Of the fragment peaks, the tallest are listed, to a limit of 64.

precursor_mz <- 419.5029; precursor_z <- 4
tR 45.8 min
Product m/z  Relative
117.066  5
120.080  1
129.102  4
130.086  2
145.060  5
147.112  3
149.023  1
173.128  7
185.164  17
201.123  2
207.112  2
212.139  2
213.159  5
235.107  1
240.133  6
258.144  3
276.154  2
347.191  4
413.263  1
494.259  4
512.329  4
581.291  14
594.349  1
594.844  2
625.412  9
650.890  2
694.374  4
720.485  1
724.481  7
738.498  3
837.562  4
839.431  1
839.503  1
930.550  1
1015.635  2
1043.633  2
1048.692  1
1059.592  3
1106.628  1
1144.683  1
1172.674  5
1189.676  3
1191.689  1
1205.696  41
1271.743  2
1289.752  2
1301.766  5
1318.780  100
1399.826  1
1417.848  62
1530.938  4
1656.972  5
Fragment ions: 147.112 = y1 +K | 276.154 = y2 +E | 347.191 = y3 +A | 494.259 = y4 +F | 581.291 = y5 +S | 694.374 = y6 +I | 1106.628 = y10 | 1205.696 = y11 +V | 1318.780 = y12 +I | 1417.848 = y13 +V | 1530.938 = y14 +L | 145.060 = b2 +GS | 258.144 = b3 +L | 1399.826 = b14 | 129.102 = y1-H2O | 130.086 = y1-NH3 | 594.349 = y11-H2O 2+ | 594.844 = y11-NH3 2+ | 650.890 = y12-H2O 2+ | 240.133 = b3-H2O | 117.066 = a2 | 173.128 = int SL-CO | 185.164 = int LV-CO | 201.123 = int SL | 207.112 = int SF-CO | 213.159 = int LV | 235.107 = int SF | 413.263 = int RAGK | 120.080 = imm F
Top candidate: GSLVIVRAGKISFAEK
Posterior probability: 99%
Modified residues: none | Calculated mass: 1673.9828 Da | Error: -0.2 ppm | Intensity explained: 82% | Bonds covered: 11 of 15 | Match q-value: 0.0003 | Taxon: Bos taurus | Stretches of unproven order: G1-S2, R7-K10

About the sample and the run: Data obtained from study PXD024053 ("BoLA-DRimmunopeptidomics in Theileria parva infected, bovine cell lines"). Species of origin: Bos taurus. Immunopeptidomics of Theileria parva-infected bovine lymphocyte cell lines with defined BoLA genotypes, to identify parasite peptides presented by BoLA-I and BoLA-DR as candidate T-cell antigens. These runs hold BoLA-DR (ILA-21) eluted peptides from individual cell lines, split into pooled odd and even HPLC fractions. The analysis was done without digesting the sample with a protease.